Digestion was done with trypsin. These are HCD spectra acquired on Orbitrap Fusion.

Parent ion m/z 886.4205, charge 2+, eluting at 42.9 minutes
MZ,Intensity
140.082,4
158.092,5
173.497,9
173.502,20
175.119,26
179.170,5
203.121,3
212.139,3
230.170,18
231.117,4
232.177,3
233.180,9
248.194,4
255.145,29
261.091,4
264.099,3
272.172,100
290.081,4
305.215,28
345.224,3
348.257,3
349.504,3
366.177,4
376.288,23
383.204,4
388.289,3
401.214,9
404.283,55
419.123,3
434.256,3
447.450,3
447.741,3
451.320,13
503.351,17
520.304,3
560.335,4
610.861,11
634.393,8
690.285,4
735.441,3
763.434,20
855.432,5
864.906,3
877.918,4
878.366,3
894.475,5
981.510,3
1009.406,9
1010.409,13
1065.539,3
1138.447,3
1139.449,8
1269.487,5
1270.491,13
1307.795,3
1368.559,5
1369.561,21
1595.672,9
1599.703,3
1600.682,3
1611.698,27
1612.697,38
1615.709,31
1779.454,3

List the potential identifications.
* [TMTpro]-VVMEMSTC[Carbamidomethyl]EEPR | 0.99

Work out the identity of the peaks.
y1 +R	175.119
y2 +P	272.172
y3 +E	401.214
y5 +C[Carbamidomethyl]E	690.285
y7 +ST	878.366
y8 +M	1009.406
y9 +E	1138.447
y10 +M	1269.487
y11 +V	1368.559
b1 +[TMTpro]-V	404.283
b2 +V	503.351
b3 +M	634.393
b4 +E	763.434
b5 +M	894.475
b6 +S	981.510
y1-NH3	158.092
y2-NH3	255.145
y3-H2O	383.204
a1	376.288
a4	735.441
int. VM-CO	203.121
int. VM	231.117
int. ME	261.091
int. C[Carbamidomethyl]E	290.081
int. C[Carbamidomethyl]EE	419.123
whole tag	305.215

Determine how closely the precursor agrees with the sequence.
The error is -0.6 ppm relative to the theoretical m/z of 886.4210.

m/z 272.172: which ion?
Ion: y2. m/z: 272.172. Corresponds to the last 2 residues (PR), charge 1+.

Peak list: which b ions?
b1, b2, b3, b4, b5 and b6.

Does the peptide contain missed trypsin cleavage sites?
There are none.